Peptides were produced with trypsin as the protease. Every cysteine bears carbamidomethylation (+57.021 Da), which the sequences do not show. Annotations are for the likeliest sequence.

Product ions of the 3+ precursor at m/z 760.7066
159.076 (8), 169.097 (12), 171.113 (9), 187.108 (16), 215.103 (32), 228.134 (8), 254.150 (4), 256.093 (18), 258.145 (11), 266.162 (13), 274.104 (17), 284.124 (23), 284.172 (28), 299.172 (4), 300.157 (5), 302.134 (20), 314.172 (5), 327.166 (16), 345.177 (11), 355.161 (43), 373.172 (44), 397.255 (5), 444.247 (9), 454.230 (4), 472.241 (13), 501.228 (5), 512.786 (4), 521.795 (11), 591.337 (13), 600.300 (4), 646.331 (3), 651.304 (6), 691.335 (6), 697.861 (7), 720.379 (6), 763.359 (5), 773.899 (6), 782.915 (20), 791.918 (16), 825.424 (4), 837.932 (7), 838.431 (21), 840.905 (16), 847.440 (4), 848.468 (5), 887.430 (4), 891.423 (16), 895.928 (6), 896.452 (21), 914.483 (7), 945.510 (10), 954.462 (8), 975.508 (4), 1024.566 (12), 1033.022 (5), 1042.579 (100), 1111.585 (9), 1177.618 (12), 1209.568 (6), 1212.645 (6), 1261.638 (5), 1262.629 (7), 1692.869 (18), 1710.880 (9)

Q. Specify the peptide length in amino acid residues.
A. 21 residues.

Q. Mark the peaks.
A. {"159.08": "int SA", "171.11": "int AV", "187.11": "a2", "215.10": "b2", "228.13": "int VQ", "256.09": "int DSA-H2O", "258.15": "int KE", "266.16": "y2-H2O", "274.10": "int DSA", "284.12": "b3-H2O", "284.17": "y2", "299.17": "int AVQ", "300.16": "int GLE", "302.13": "b3", "314.17": "int LEA", "345.18": "a4", "355.16": "b4-H2O", "373.17": "b4", "397.26": "y3", "444.25": "a5", "454.23": "b5-H2O", "472.24": "b5", "512.79": "y9-H2O++", "521.80": "y9++", "591.34": "y5", "600.30": "b6", "646.33": "int PPKEGH", "691.34": "y12++", "720.38": "y6", "791.92": "y15-H3PO4++", "840.91": "y15++", "848.47": "y7", "895.93": "y16-H2O++", "1024.57": "y9-H2O", "1042.58": "y9", "1209.57": "y10", "1212.65": "y11-H3PO4", "1710.88": "y16-H3PO4"}

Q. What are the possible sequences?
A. VDSAVQGLEATS[Phospho]PPKEGHIHK - very strong, 98%

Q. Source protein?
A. Uncharacterized protein (SMACR_00711, A0A8S8ZSX0), residues 9 to 29.

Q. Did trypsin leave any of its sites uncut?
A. Missed cleavage count: 1; located after K15.

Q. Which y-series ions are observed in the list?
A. y2, y3, y5, y6, y7, y9, y10, y12 and y15.

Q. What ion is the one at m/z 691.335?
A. m/z 691.335 is due to y12++, that is, the last 12 residues (ATSPPKEGHIHK), charge 2+.